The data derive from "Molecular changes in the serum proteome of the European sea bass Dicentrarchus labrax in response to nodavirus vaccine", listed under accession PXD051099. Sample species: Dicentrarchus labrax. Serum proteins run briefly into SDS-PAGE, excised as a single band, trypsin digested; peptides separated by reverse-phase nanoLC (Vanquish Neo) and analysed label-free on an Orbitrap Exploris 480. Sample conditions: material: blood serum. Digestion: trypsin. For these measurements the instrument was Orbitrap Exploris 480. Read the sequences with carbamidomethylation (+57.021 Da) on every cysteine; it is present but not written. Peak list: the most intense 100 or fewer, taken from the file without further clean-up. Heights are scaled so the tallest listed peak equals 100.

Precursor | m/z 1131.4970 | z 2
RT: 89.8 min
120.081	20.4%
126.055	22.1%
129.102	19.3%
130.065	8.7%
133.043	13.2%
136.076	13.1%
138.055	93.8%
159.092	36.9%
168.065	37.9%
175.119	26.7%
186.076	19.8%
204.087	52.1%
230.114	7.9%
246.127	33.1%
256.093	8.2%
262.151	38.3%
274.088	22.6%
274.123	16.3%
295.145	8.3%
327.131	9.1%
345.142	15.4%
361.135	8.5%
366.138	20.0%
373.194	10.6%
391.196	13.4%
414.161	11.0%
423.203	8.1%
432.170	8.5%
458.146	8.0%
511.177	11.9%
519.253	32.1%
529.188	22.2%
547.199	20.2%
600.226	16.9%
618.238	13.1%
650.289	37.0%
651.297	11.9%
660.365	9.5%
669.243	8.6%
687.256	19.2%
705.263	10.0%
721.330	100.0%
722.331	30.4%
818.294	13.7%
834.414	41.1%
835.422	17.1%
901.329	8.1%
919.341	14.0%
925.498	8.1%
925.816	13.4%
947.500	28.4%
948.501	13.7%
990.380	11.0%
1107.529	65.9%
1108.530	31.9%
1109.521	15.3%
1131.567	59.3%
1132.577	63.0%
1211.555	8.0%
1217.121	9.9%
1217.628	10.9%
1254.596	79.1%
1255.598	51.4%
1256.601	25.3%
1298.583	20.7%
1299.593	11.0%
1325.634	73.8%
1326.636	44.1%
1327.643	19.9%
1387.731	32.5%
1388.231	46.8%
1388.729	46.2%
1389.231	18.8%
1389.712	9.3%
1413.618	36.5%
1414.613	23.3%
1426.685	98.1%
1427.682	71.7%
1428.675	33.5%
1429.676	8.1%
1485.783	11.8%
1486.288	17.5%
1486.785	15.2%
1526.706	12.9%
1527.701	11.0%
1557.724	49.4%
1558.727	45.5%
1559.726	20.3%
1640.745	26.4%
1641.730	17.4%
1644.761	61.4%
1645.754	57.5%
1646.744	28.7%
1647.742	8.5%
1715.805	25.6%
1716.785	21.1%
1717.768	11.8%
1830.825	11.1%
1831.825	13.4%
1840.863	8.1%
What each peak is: 120.081 (imm. F), 133.043 (imm. C(cam)), 175.119 (y1), 230.114 (b3), 246.127 (internal CL-CO), 262.151 (y2), 274.123 (internal CL), 327.131 (b4-H2O), 345.142 (b4), 361.135 (internal GTDS), 391.196 (y3), 414.161 (b5-H2O), 432.170 (b5), 519.253 (y4), 529.188 (b6-H2O), 547.199 (b6), 600.226 (b7-H2O), 618.238 (b7), 650.289 (y5), 651.297 (y5 iso1), 687.256 (b8-H2O), 705.263 (b8), 721.330 (y6), 722.331 (y6 iso1), 818.294 (b9-H2O), 834.414 (y7), 835.422 (y7 iso1), 919.341 (b10-H2O), 947.500 (y8), 948.501 (y8 iso1), 990.380 (b11-H2O), 1107.529 (y9), 1108.530 (y9 iso1), 1254.596 (y10), 1255.598 (y10 iso1), 1256.601 (y10 iso2), 1325.634 (y11), 1326.636 (y11 iso1), 1327.643 (y11 iso2), 1426.685 (y12), 1427.682 (y12 iso1), 1428.675 (y12 iso2), 1429.676 (y12 iso3), 1557.724 (y13), 1558.727 (y13 iso1), 1559.726 (y13 iso2), 1644.761 (y14), 1645.754 (y14 iso1), 1715.805 (y15), 1830.825 (y16), 1831.825 (y16 iso1)
Match: AGTDSDASMTAFCLIAMQESR (prob. 99%)
PTMs: only the fixed ones | Elemental formula: C91H148N26O35S3 | Monoisotopic mass: 2260.9763 Da | Precursor mass error: +1.4 ppm | Matched intensity: 60% | Taxon: Dicentrarchus labrax